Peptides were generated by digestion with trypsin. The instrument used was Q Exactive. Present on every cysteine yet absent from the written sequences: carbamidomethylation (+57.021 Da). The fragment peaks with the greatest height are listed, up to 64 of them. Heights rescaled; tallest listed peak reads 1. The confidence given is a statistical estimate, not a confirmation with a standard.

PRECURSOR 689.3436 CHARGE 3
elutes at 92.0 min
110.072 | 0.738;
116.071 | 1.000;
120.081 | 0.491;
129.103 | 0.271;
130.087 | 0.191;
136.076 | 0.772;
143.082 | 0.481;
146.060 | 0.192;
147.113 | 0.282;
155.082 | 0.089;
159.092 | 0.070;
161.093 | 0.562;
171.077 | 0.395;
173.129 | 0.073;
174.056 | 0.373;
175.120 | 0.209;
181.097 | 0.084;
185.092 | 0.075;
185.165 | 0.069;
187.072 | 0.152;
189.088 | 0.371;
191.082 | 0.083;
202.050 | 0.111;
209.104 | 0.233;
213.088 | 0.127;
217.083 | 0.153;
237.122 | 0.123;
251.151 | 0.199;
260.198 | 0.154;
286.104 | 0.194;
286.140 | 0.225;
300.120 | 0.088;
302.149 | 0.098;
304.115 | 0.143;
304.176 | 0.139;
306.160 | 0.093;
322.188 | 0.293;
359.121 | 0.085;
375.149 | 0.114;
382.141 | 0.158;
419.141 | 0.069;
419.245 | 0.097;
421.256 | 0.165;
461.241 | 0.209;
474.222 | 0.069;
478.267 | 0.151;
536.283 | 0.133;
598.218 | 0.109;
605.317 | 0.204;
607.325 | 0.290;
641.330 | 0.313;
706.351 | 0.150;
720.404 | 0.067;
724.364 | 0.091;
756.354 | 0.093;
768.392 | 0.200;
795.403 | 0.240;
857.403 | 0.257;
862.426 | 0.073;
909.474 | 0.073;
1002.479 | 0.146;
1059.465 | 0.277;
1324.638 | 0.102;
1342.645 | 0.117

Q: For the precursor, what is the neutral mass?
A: The value is 2065.009 Da, the product of (m/z − 1.00728) and 3.

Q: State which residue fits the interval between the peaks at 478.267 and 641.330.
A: A difference of 163.063 is observed; it matches tyrosine (Y), residue mass 163.063.

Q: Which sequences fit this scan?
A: STDAVIHALVSDTDYW(+31.99)IK
Certainty: strong, 90%
Close rivals: n/a

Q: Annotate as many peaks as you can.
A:
ion	m/z
immonium H	110.07
y1-H2O	129.10
y1-NH3	130.09
immonium Y	136.08
y1	147.11
immonium W	159.09
a2	161.09
b2-H2O	171.08
DA internal	187.07
b2	189.09
HA internal	209.10
TD internal	217.08
IH internal	251.15
y2	260.20
b3-H2O	286.10
DAV internal	286.14
b3	304.12
IHA internal	322.19
b4	375.15
YW(+31.99) internal	382.14
SDTD internal	419.14
AVIH internal	421.26
y3-NH3	461.24
b5	474.22
y3	478.27
TDYW(+31.99) internal	598.22
b12++	605.32
y4	641.33
b7-H2O	706.35
b7	724.36
y5	756.35
b8	795.40
y6	857.40
y8	1059.47
y11-H2O	1324.64
y11	1342.65

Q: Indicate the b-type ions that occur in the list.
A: b2, b3, b4, b5, b7, b8 and b12.

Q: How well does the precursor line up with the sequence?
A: The calculated m/z is 689.3407, so the error is +4.1 ppm.

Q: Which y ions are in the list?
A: y1, y2, y3, y4, y5, y6, y8 and y11.